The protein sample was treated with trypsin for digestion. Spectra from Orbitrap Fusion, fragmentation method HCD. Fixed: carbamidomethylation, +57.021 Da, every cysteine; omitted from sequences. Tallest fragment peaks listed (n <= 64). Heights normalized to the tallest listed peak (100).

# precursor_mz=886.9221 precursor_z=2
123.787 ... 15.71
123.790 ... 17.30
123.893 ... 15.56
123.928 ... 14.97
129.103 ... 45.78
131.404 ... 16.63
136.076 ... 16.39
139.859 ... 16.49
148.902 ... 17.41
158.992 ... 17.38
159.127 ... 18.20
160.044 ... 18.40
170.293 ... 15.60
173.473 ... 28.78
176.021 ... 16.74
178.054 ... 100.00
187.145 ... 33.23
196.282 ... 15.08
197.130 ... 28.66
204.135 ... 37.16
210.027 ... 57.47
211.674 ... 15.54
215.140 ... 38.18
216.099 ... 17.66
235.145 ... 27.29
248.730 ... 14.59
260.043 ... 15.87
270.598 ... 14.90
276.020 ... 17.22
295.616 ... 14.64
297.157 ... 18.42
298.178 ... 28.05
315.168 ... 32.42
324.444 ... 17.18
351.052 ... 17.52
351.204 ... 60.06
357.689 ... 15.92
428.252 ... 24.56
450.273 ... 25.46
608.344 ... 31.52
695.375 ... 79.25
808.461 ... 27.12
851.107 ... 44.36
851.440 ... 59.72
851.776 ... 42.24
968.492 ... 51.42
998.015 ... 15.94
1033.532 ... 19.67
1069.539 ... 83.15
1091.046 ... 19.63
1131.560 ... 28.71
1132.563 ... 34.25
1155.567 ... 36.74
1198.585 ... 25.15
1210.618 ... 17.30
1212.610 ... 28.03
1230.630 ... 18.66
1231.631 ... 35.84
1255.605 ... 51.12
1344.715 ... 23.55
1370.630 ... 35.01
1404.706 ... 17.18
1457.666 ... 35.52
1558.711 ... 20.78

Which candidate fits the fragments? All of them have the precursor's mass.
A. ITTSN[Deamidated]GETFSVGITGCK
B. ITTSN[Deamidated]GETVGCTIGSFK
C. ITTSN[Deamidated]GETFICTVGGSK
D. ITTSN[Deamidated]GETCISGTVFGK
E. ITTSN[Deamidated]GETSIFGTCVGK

Choose D, ITTSN[Deamidated]GETCISGTVFGK. b and y ion matches: 8 for A, 8 for B, 8 for C, 14 for D and 9 for E.

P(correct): 99%
Assignments: y10 = 1069.539, y7 = 695.375, y3 = 351.204, y9 = 968.492, y12 = 1255.605, y1-H2O = 129.103, b2 = 215.140, y2 = 204.135, y14 = 1457.666, y13 = 1370.630, a2 = 187.145, y6 = 608.344, b2-H2O = 197.130, b3-H2O = 298.178, y8 = 808.461, y4 = 450.273, y11 = 1198.585, y15 = 1558.711